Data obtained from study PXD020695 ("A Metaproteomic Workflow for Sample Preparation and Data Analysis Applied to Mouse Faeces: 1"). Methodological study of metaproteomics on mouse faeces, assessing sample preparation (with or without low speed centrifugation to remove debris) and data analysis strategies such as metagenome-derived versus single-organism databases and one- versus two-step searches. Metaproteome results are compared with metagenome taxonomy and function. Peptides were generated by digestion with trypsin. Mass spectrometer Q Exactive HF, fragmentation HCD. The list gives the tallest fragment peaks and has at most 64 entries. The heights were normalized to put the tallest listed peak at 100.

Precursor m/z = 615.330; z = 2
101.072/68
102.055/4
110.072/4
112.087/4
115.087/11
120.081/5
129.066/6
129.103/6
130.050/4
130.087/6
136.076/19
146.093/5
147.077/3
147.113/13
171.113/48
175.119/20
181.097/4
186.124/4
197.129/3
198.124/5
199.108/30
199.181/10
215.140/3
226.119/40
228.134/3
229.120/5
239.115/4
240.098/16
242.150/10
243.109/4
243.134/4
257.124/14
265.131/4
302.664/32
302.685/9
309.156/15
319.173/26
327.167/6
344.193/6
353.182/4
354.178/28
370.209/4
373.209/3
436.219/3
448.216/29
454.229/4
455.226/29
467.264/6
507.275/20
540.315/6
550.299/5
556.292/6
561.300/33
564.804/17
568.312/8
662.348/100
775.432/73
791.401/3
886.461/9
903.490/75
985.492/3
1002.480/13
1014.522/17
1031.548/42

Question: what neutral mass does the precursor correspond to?
The neutral mass is 1228.645 Da, from (m/z − 1.00728) × 2.

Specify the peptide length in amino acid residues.
Residues: 11.

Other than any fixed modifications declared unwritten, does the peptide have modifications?
None to report.

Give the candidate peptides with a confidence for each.
TPQQITIEGSR
Estimated confidence: firm, 99%
Next best: none close

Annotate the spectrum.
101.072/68 [Imm-Q]
102.055/4 [Imm-E]
110.072/4 [?]
112.087/4 [Imm-R-NH3]
115.087/11 [?]
120.081/5 [?]
129.066/6 [?]
129.103/6 [?]
130.050/4 [?]
130.087/6 [?]
136.076/19 [?]
146.093/5 [?]
147.077/3 [?]
147.113/13 [?]
171.113/48 [a2+]
175.119/20 [y1+]
181.097/4 [b2-H2O+]
186.124/4 [?]
197.129/3 [int. IT-H2O]
198.124/5 [int. PQ-CO]
199.108/30 [b2+]
199.181/10 [?]
215.140/3 [int. IT]
226.119/40 [int. PQ]
228.134/3 [?]
229.120/5 [?]
239.115/4 [?]
240.098/16 [?]
242.150/10 [int. QI]
243.109/4 [?]
243.134/4 [int. IE]
257.124/14 [int. QQ]
265.131/4 [?]
302.664/32 [?]
302.685/9 [?]
309.156/15 [b3-H2O+]
319.173/26 [y3+]
327.167/6 [b3+]
344.193/6 [?]
353.182/4 [?]
354.178/28 [int. PQQ]
370.209/4 [int. QQI]
373.209/3 [?]
436.219/3 [?]
448.216/29 [y4+]
454.229/4 [?]
455.226/29 [b4+]
467.264/6 [int. PQQI]
507.275/20 [y9-H2O++]
540.315/6 [a5+]
550.299/5 [b5-H2O+]
556.292/6 [y10-NH3++]
561.300/33 [y5+]
564.804/17 [y10++]
568.312/8 [b5+]
662.348/100 [y6+]
775.432/73 [y7+]
791.401/3 [?]
886.461/9 [y8-NH3+]
903.490/75 [y8+]
985.492/3 [?]
1002.480/13 [?]
1014.522/17 [y9-NH3+]
1031.548/42 [y9+]